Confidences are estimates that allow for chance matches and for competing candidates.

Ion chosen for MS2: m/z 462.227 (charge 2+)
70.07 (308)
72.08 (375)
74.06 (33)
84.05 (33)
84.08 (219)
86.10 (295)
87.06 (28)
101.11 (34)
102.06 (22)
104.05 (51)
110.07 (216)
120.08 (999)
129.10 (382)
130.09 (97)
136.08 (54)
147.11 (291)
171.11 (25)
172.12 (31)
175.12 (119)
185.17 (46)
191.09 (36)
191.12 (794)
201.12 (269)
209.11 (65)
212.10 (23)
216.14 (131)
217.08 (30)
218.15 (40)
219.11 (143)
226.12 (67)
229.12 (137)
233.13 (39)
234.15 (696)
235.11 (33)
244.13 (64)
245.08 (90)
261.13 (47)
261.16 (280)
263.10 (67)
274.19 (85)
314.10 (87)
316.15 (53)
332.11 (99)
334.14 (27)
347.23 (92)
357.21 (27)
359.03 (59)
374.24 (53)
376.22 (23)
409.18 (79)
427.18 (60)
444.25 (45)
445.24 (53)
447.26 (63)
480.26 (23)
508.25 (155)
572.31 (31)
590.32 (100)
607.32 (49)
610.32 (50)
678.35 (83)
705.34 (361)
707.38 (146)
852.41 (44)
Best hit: AFDESLNK 99%
Mods: none
Formula: C40H62N10O15
Monoisotopic mass: 922.4396 Da
Cleavages seen: 6 of 7
From protein: Oxidoreductase (SRIMR7_06820, A0ABY3YW23)
Species: Streptomyces rimosus
Peak labels:
84.05 E-H2O immonium
84.08 K-NH3 immonium
86.10 L/I immonium
87.06 N immonium
101.11 K immonium
102.06 E immonium
120.08 F immonium
129.10 y1-H2O
130.09 y1-NH3
147.11 y1
191.12 a2
201.12 int. SL
217.08 int. ES
219.11 b2
235.11 int. FD-CO
244.13 y2-NH3
245.08 int. DE
261.16 y2
263.10 int. FD
314.10 int. DES-H2O
332.11 int. DES
334.14 b3
357.21 y3-NH3
374.24 y3
572.31 y5-H2O
590.32 y5
705.34 y6
852.41 y7

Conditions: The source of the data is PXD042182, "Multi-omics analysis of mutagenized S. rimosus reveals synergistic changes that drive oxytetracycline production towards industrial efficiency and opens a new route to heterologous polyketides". Species of origin: Streptomyces rimosus subsp. rimosus. Glass-bead lysis in ammonium bicarbonate, trifluoroethanol, DTT/iodoacetamide, trypsin digestion, SepPak cleanup; nanoLC C18 67 min gradient on Q Exactive Plus, data-dependent top 10 HCD; MaxQuant label-free quantification. Conditions of this sample: material: cells. Proteolytic enzyme: trypsin. Peaks come from MaxQuant's processed lists, in which most multiply charged fragments are given as 1+.